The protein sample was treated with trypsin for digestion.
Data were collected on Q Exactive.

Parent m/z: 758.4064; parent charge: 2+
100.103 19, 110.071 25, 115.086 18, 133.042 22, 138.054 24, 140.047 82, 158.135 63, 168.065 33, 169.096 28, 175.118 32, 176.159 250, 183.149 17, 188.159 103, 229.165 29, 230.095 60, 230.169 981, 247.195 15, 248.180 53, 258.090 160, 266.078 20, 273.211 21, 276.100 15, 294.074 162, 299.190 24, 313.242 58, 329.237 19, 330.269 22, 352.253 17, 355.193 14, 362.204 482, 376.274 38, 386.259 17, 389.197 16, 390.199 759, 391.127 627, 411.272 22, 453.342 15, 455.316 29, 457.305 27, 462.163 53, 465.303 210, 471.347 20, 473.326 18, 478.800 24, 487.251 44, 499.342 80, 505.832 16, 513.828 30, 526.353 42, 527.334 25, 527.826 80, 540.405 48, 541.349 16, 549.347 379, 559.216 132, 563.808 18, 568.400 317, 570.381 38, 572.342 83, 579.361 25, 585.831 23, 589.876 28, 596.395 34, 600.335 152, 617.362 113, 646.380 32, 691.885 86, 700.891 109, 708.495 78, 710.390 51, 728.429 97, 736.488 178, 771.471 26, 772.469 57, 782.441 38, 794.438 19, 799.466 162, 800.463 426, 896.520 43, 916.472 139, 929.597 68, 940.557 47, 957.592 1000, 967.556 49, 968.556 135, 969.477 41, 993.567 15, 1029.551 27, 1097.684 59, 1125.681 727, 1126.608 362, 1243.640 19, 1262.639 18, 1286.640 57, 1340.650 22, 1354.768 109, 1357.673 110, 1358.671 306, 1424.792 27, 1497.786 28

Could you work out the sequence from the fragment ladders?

Precursor (2+) at m/z 758.4064: neutral mass 1514.798 Da.

Beginning at water plus a proton (19.018), read the y ions from the C-terminus:
y2 294.074: +275.056 = a gap (could be C(+57.02) + D, in either order)
y3 391.127: +97.053 = P
y4 462.163: +71.036 = A
y5 559.216: +97.053 = P
y6 916.472: +357.256 = K(+229.16)
y7 1029.551: +113.079 = L/I
y8 1126.608: +97.057 = P
Mass difference, last y ion to MH+: 389.20 = C(+57.02) with the terminal +229.16

From the N-terminus, the b series, with one proton (1.007) as its origin:
b1 390.199: +389.192 = C(+57.02) with the terminal +229.16
b2 487.251: +97.052 = P
b3 600.335: +113.084 = L/I
b4 957.592: +357.257 = K(+229.16)
b6 1125.681: +168.089 = a gap (could be A + P, in either order)
Going from the last b ion to the whole peptide (MH+ minus water): 372.11 = a gap, not read here

The steps fix [TMT6plex]-C[Carbamidomethyl]PLK[TMT6plex]PAP[275.056 Da], where a mass stands for residues that they leave open. Any L could be I.

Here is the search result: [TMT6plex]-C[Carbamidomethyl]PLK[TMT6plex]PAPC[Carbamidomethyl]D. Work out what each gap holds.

275.056 = C[Carbamidomethyl]D (calculated 275.058)
Its calculated mass is 1514.799 Da, and the precursor gives 1514.798.

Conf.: 99%
Annotation:
mz,ion
133.04,imm(C(cam))
169.10,int PA
230.10,int PC[Carbamidomethyl]-CO
230.17,tag ion
258.09,int PC[Carbamidomethyl]
294.07,y2
362.20,a1
390.20,b1
391.13,y3
455.32,int K[TMT6plex]P
462.16,y4
471.35,int LK[TMT6plex]
487.25,b2
526.35,int K[TMT6plex]PA
527.83,b5^2+
559.22,y5
563.81,y8^2+
568.40,int PLK[TMT6plex]
572.34,a3
600.34,b3
691.89,b8^2+
736.49,int PLK[TMT6plex]PA
916.47,y6
929.60,a4
940.56,b4-NH3
957.59,b4
1029.55,y7
1097.68,a6
1125.68,b6
1126.61,y8